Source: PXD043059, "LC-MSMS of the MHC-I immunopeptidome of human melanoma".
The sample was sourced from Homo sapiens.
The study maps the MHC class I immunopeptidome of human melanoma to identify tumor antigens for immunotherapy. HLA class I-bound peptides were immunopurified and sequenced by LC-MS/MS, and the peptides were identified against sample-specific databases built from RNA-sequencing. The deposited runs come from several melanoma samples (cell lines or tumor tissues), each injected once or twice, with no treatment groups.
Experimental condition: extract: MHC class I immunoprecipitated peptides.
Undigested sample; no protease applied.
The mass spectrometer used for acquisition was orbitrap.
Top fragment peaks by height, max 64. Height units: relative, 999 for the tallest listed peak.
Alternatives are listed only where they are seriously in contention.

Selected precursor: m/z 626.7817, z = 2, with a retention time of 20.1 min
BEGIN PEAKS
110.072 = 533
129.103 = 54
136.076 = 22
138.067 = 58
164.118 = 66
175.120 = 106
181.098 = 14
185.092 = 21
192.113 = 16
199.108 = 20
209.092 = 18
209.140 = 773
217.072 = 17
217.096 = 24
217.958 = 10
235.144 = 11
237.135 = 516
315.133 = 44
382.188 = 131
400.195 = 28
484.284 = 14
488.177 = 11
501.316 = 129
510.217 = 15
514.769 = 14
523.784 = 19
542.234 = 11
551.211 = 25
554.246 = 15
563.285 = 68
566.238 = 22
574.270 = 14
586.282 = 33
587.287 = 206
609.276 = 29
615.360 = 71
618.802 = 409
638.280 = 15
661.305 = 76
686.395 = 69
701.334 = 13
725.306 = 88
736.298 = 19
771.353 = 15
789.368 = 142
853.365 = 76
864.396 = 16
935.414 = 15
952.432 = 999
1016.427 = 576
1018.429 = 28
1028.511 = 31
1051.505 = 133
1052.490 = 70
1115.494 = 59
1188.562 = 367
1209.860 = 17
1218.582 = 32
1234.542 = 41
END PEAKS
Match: HVYQSQGM[Oxidation]MR
Estimated confidence: possible
Competing matches: HVYQSQGMM[Oxidation]R [possible]
Protein: Superkiller complex protein 3 (SKIC3, Q6PGP7); Location: 1408-1417; Species: Homo sapiens; Measured neutral mass: 1251.549 Da
Peaks accounted for for the first candidate: {"110.07": "Imm-H", "136.08": "Imm-Y", "175.12": "y1+", "209.14": "a2+", "237.14": "b2+", "382.19": "b3-H2O+", "400.20": "b3+", "510.22": "y4+", "638.28": "y5+", "661.31": "y6-CH4SO+", "725.31": "y6+", "789.37": "y7-CH4SO+", "853.37": "y7+", "952.43": "y8-CH4SO+", "1016.43": "y8+", "1051.51": "y9-CH4SO+", "1115.49": "y9+"}